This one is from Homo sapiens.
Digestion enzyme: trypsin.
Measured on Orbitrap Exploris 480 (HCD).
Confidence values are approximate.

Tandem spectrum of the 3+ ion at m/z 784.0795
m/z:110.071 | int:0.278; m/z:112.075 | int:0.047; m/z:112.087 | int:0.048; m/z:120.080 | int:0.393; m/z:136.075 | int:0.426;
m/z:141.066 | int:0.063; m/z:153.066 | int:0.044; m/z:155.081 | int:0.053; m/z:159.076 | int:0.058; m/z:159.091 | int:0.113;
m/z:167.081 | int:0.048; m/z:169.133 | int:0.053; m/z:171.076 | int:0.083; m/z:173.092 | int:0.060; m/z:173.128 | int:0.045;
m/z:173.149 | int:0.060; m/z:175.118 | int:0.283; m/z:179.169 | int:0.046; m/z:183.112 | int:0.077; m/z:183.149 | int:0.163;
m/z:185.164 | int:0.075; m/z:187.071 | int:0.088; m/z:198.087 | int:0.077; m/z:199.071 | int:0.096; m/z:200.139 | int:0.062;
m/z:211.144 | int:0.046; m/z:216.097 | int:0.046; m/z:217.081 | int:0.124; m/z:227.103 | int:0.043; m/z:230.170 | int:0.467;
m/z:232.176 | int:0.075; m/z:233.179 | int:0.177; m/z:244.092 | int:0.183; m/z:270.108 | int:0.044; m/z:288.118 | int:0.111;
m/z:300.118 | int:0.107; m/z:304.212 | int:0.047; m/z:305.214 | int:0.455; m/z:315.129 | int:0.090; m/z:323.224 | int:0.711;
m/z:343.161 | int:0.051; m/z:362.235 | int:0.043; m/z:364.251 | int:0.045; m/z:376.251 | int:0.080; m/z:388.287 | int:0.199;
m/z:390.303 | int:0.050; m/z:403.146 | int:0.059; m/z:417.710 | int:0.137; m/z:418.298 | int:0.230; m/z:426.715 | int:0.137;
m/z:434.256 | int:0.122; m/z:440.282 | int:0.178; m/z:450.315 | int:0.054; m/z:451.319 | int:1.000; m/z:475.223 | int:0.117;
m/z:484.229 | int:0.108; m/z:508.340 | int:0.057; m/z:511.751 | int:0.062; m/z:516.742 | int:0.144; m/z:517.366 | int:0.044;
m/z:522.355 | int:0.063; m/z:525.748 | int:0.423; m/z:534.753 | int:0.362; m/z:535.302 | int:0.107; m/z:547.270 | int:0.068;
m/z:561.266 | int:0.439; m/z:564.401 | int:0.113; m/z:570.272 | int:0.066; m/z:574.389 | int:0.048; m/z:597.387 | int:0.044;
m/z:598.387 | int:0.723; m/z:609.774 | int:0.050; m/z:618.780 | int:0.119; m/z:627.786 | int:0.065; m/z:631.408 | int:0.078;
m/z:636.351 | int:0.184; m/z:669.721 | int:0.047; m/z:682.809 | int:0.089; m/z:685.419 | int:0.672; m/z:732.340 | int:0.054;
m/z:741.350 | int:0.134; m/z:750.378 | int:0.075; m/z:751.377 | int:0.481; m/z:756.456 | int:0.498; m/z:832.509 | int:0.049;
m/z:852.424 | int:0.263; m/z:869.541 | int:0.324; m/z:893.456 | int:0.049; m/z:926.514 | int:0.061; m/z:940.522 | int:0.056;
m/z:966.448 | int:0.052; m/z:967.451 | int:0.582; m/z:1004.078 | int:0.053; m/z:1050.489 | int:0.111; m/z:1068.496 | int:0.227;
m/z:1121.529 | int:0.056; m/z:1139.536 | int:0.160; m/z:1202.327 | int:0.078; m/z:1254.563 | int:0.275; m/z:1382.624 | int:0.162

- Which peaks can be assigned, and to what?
  451.319,y(1) +K(tmtpro)
598.387,y(2) +F
685.419,y(3) +S
756.456,y(4) +A
869.541,y(5) +I
434.256,b(1) +(tmtpro)-E
535.302,b(2) +T
636.351,b(3) +T
751.377,b(4) +D
852.424,b(5) +T
967.451,b(6) +D
1068.496,b(7) +T
1139.536,b(8) +A
1254.563,b(9) +D
1382.624,b(10) +Q
1050.489,b(7)-H2O
1121.529,b(8)-H2O
270.108,int. DTA-H2O
288.118,int. DTA
315.129,int. ADQ
343.161,int. DQV
403.146,int. DTAD
120.080,imm. F
305.214,cleaved tag

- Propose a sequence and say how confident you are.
  (tmtpro)-ETTDTDTADQVIASFK(tmtpro), 99%

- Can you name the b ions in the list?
  b1, b2, b3, b4, b5, b6, b7, b8, b9 and b10.

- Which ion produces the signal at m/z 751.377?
  At m/z 751.377 the ion is b(4), which denotes the first 4 residues (ETTD), charge 1+.

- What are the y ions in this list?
  y1, y2, y3, y4 and y5.